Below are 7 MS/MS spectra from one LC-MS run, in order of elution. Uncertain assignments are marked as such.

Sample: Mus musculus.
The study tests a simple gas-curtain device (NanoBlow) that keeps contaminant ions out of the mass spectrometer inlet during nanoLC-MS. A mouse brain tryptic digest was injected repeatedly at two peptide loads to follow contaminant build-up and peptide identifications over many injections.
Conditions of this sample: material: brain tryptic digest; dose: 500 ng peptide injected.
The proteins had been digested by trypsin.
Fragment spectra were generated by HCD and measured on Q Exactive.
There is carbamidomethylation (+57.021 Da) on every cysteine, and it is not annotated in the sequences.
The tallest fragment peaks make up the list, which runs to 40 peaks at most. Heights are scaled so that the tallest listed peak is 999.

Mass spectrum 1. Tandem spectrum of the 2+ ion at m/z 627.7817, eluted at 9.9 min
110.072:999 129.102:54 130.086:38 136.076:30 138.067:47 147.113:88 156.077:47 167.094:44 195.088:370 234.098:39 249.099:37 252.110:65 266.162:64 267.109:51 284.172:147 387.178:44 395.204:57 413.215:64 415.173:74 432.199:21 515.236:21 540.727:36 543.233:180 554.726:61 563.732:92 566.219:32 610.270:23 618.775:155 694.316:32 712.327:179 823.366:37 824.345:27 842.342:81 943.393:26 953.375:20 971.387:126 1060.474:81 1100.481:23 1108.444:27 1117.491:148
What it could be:
1) HGGYQPSDEHK (99%)
Mods: none
Bond coverage: 8 of 10
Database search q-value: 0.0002
From protein: Creatine kinase B-type (Ckb, Q04447)
Position in protein: 97-107
Organism: Mus musculus
Fragment matches:
110.072 999 H immonium
129.102 54 y1-H2O
130.086 38 y1-NH3
136.076 30 Y immonium
138.067 47 ?
147.113 88 y1
156.077 47 ?
167.094 44 a2
195.088 370 b2
234.098 39 b3-H2O
249.099 37 int. EH-H2O
252.110 65 b3
266.162 64 y2-H2O
267.109 51 int. EH
284.172 147 y2
387.178 44 a4
395.204 57 y3-H2O
413.215 64 y3
415.173 74 b4
432.199 21 ?
515.236 21 a5
540.727 36 ?
543.233 180 b5
554.726 61 b10 2+
563.732 92 ?
566.219 32 int. PSDEH
610.270 23 ?
618.775 155 p-H2O 2+
694.316 32 y6-H2O
712.327 179 y6
823.366 37 y7-NH3
824.345 27 ?
842.342 81 b8
943.393 26 a9
953.375 20 b9-H2O
971.387 126 b9
1060.474 81 y9
1100.481 23 ?
1108.444 27 b10
1117.491 148 y10

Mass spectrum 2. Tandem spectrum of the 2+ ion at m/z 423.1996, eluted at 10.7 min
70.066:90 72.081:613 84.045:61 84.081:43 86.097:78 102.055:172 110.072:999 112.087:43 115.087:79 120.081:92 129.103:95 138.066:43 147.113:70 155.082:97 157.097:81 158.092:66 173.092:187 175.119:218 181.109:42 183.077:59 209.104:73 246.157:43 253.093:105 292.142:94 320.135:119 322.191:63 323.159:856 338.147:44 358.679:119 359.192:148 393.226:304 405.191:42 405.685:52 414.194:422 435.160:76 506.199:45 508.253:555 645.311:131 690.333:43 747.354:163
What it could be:
1) EAHDAFR (99%)
Mods: none
Bond coverage: 6 of 6
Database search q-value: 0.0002
From protein: Spectrin alpha chain, non-erythrocytic 1 (Sptan1, P16546)
Position in protein: 2131-2137
Organism: Mus musculus
Fragment matches:
70.066 90 ?
72.081 613 ?
84.045 61 E-H2O immonium
84.081 43 ?
86.097 78 ?
102.055 172 a1
110.072 999 H immonium
112.087 43 R-NH3 immonium
115.087 79 ?
120.081 92 F immonium
129.103 95 ?
138.066 43 ?
147.113 70 ?
155.082 97 ?
157.097 81 ?
158.092 66 y1-NH3
173.092 187 a2
175.119 218 y1
181.109 42 int. AH-CO
183.077 59 b2-H2O
209.104 73 int. AH
246.157 43 ?
253.093 105 int. HD
292.142 94 ?
320.135 119 b3-H2O
322.191 63 y2
323.159 856 y5 2+
338.147 44 b3
358.679 119 y6 2+
359.192 148 ?
393.226 304 y3
405.191 42 ?
405.685 52 ?
414.194 422 p-H2O 2+
435.160 76 b4-H2O
506.199 45 b5-H2O
508.253 555 y4
645.311 131 y5
690.333 43 ?
747.354 163 ?

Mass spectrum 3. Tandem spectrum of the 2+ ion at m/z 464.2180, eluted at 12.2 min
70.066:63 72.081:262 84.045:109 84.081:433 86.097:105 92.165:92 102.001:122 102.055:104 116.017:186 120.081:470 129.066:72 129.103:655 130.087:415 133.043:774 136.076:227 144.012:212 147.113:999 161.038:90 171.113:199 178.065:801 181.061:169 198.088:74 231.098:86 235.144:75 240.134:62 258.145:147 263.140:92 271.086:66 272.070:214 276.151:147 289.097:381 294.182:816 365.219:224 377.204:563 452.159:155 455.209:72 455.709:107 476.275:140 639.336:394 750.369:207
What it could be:
1) CQYVTEK (99%)
Mods: only the fixed ones
Bond coverage: 4 of 6
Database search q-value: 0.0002
Fragment matches:
70.066 63 ?
72.081 262 V immonium
84.045 109 E-H2O immonium
84.081 433 K-NH3 immonium
86.097 105 ?
92.165 92 ?
102.001 122 ?
102.055 104 E immonium
116.017 186 ?
120.081 470 ?
129.066 72 ?
129.103 655 y1-H2O
130.087 415 y1-NH3
133.043 774 a1
136.076 227 Y immonium
144.012 212 ?
147.113 999 y1
161.038 90 ?
171.113 199 ?
178.065 801 ?
181.061 169 ?
198.088 74 ?
231.098 86 int. TE
235.144 75 int. YV-CO
240.134 62 ?
258.145 147 y2-H2O
263.140 92 int. YV
271.086 66 b2-H2O
272.070 214 b2-NH3
276.151 147 ?
289.097 381 b2
294.182 816 ?
365.219 224 ?
377.204 563 y3
452.159 155 b3
455.209 72 p-H2O 2+
455.709 107 ?
476.275 140 y4
639.336 394 y5
750.369 207 y6-NH3

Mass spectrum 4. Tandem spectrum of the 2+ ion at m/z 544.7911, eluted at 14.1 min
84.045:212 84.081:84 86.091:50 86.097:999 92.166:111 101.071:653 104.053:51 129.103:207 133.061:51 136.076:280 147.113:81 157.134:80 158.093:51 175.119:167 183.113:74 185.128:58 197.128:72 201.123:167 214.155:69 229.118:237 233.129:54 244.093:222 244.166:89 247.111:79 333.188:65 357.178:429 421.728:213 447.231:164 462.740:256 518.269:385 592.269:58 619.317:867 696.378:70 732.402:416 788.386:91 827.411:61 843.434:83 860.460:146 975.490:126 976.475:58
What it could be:
1) LDQLTANSAR (99%)
Mods: none
Bond coverage: 8 of 9
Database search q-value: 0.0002
From protein: Glial fibrillary acidic protein (Gfap, P03995)
Position in protein: 124-133
Organism: Mus musculus
Fragment matches:
84.045 212 Q-NH3 immonium
84.081 84 ?
86.091 50 ?
86.097 999 L/I immonium
92.166 111 ?
101.071 653 Q immonium
104.053 51 ?
129.103 207 ?
133.061 51 ?
136.076 280 ?
147.113 81 ?
157.134 80 ?
158.093 51 y1-NH3
175.119 167 y1
183.113 74 ?
185.128 58 ?
197.128 72 ?
201.123 167 a2
214.155 69 ?
229.118 237 b2
233.129 54 ?
244.093 222 int. DQ
244.166 89 ?
247.111 79 ?
333.188 65 y3
357.178 429 b3
421.728 213 y8-H2O 2+
447.231 164 y4
462.740 256 ?
518.269 385 y5
592.269 58 ?
619.317 867 y6
696.378 70 ?
732.402 416 y7
788.386 91 ?
827.411 61 ?
843.434 83 ?
860.460 146 y8
975.490 126 y9
976.475 58 ?

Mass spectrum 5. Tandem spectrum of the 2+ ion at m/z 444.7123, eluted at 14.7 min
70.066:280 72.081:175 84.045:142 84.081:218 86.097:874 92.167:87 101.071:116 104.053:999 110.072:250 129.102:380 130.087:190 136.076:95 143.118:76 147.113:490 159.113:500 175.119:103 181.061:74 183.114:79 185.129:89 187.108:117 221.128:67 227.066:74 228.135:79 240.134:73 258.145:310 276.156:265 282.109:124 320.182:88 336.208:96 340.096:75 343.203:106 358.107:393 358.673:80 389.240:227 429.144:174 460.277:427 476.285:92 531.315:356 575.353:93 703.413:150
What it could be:
1) (-17.03)-QQMEELK (50%)
2) (-17.03)-QQMELEK (30%)
Fragment matches for the leading candidate:
70.066 280 ?
72.081 175 ?
84.045 142 a1
84.081 218 K-NH3 immonium
86.097 874 L/I immonium
92.167 87 ?
101.071 116 Q immonium
104.053 999 M immonium
110.072 250 ?
129.102 380 y1-H2O
130.087 190 y1-NH3
136.076 95 ?
143.118 76 ?
147.113 490 y1
159.113 500 ?
175.119 103 ?
181.061 74 ?
183.114 79 ?
185.129 89 ?
187.108 117 ?
221.128 67 ?
227.066 74 ?
228.135 79 ?
240.134 73 ?
258.145 310 ?
276.156 265 ?
282.109 124 ?
320.182 88 ?
336.208 96 ?
340.096 75 ?
343.203 106 ?
358.107 393 ?
358.673 80 ?
389.240 227 y3
429.144 174 ?
460.277 427 ?
476.285 92 ?
531.315 356 ?
575.353 93 ?
703.413 150 ?

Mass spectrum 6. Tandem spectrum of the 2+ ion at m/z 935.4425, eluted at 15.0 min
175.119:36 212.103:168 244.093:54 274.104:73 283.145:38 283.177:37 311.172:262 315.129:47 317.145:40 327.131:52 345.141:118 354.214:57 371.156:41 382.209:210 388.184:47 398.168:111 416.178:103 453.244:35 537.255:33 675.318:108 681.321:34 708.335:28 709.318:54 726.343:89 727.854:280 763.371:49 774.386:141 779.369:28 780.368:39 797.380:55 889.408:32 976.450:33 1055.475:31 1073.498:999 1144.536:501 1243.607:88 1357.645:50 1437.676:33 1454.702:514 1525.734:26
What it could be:
1) TDGAAPNVAPSDVGGGGGTNR (99%)
Mods: none
Bond coverage: 12 of 20
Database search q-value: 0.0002
From protein: Contactin-1 (Cntn1, P12960)
Position in protein: 703-723
Organism: Mus musculus
Fragment matches:
175.119 36 y1
212.103 168 int. PN
244.093 54 int. DGA
274.104 73 b3
283.145 38 ?
283.177 37 ?
311.172 262 int. PNV
315.129 47 int. DGAA
317.145 40 a4
327.131 52 b4-H2O
345.141 118 b4
354.214 57 ?
371.156 41 int. APSD
382.209 210 int. APNV
388.184 47 a5
398.168 111 b5-H2O
416.178 103 b5
453.244 35 ?
537.255 33 y12 2+
675.318 108 y8
681.321 34 ?
708.335 28 b8-H2O
709.318 54 b8-NH3
726.343 89 b8
727.854 280 y16 2+
763.371 49 y17 2+
774.386 141 y9
779.369 28 b9-H2O
780.368 39 ?
797.380 55 b9
889.408 32 y10
976.450 33 y11
1055.475 31 ?
1073.498 999 y12
1144.536 501 y13
1243.607 88 y14
1357.645 50 y15
1437.676 33 y16-NH3
1454.702 514 y16
1525.734 26 y17

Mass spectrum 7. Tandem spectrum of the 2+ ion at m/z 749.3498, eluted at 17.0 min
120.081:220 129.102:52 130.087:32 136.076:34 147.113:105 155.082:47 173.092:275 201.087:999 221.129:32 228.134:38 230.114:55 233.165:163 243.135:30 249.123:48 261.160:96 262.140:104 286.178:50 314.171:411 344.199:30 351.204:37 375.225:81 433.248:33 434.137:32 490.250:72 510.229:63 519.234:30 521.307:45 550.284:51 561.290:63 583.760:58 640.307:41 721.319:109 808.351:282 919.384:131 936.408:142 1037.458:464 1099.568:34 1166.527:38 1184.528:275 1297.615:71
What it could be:
1) AELFTQSCADLDK (99%)
Mods: only the fixed ones
Bond coverage: 11 of 12
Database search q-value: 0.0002
From protein: Spectrin beta chain, non-erythrocytic 1 (Sptbn1, Q62261)
Position in protein: 1382-1394
Organism: Mus musculus
Fragment matches:
120.081 220 F immonium
129.102 52 y1-H2O
130.087 32 y1-NH3
136.076 34 ?
147.113 105 y1
155.082 47 ?
173.092 275 a2
201.087 999 b2
221.129 32 int. FT-CO
228.134 38 ?
230.114 55 int. TQ
233.165 163 int. LF-CO
243.135 30 int. EL
249.123 48 int. FT
261.160 96 int. LF
262.140 104 y2
286.178 50 a3
314.171 411 b3
344.199 30 ?
351.204 37 ?
375.225 81 y3
433.248 33 ?
434.137 32 int. SCAD
490.250 72 y4
510.229 63 y9-H2O 2+
519.234 30 y9 2+
521.307 45 ?
550.284 51 ?
561.290 63 y5
583.760 58 y10-H2O 2+
640.307 41 y11-H2O 2+
721.319 109 y6
808.351 282 y7
919.384 131 ?
936.408 142 y8
1037.458 464 y9
1099.568 34 ?
1166.527 38 y10-H2O
1184.528 275 y10
1297.615 71 y11